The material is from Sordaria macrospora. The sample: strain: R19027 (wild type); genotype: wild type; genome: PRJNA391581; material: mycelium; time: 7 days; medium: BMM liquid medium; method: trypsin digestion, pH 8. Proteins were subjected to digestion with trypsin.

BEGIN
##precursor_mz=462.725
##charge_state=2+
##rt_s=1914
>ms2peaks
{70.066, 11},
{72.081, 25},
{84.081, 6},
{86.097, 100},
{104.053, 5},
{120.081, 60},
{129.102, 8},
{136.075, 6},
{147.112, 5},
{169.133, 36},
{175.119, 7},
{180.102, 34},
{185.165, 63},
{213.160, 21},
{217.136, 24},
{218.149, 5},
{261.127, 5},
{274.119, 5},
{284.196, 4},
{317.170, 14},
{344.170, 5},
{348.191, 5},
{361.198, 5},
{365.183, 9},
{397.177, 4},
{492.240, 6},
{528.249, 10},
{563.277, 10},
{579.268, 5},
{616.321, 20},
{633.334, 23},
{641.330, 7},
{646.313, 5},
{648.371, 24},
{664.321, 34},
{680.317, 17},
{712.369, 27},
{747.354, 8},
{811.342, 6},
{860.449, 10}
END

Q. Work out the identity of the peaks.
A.
86.10,immonium L/I
104.05,immonium M
175.12,y1
261.13,b2
361.20,y2
397.18,y6-H2O++
492.24,y3
563.28,y4
646.31,y5-H2O
664.32,y5

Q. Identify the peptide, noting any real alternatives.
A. LM(+15.99)TAMWR (99%)
Apparently also in the isolation window: LVALYM(+15.99)AK, 2+, precursor 462.76. Ions: y1 147.11, b2 213.16, y2 218.15, b3 284.20, y3 365.18, y4 528.25, y5 641.33, y6 712.37